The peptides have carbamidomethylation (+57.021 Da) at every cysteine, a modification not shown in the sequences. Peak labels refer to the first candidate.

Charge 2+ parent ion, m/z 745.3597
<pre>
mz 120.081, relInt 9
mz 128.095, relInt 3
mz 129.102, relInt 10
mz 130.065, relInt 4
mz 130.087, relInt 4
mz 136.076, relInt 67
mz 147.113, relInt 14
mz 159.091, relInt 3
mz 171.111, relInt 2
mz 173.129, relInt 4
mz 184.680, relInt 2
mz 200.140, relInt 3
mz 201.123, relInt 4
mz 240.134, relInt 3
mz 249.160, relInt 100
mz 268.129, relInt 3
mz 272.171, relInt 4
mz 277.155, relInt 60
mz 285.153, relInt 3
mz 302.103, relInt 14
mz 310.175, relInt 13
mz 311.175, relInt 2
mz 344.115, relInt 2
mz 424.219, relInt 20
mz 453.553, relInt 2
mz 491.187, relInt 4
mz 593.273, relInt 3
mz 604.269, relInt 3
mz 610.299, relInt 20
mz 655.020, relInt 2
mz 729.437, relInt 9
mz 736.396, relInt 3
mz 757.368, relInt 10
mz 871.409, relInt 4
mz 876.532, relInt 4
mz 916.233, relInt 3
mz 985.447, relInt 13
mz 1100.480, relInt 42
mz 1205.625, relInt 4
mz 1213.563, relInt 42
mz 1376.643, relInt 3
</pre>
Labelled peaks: 249.160 = a2, 136.076 = immonium Y, 277.155 = b2, 1100.480 = y8, 1213.563 = y9, 424.219 = y3, 610.299 = y4, 147.113 = y1, 310.175 = y2, 985.447 = y7, 757.368 = y5, 129.102 = y1-18, 120.081 = immonium F, 871.409 = y6, 491.187 = DNNF internal, 130.087 = y1-17, 159.091 = immonium W, 593.273 = y4-17
First choice: LYIDNNFWNYK (prob. 0.99)
PTMs: none | Monoisotopic mass: 1488.7038 Da | Mass error: +0.7 ppm | Share of listed intensity explained: 83% | Backbone bonds with an ion: 9 of 10 | Species: Liquorilactobacillus hordei | Observed mass: 1488.705 Da

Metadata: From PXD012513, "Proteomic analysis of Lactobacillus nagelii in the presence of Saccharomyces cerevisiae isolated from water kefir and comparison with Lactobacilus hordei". Cultures TCA-precipitated, acetone washed, urea lysis with glass-bead disruption, DTT reduction, chloroacetamide alkylation, trypsin digestion, C18 desalting; nanoLC C18 120 min gradient on Q Exactive HF, data-dependent HCD, label-free. Conditions of this sample: organism: Liquorilactobacillus hordei; strain: TMW 1.1822; material: whole culture cells; treatment: none (single culture); time: 10 hour; medium: water kefir medium. The protease here was trypsin. Instrument: Q Exactive HF (fragmentation by HCD).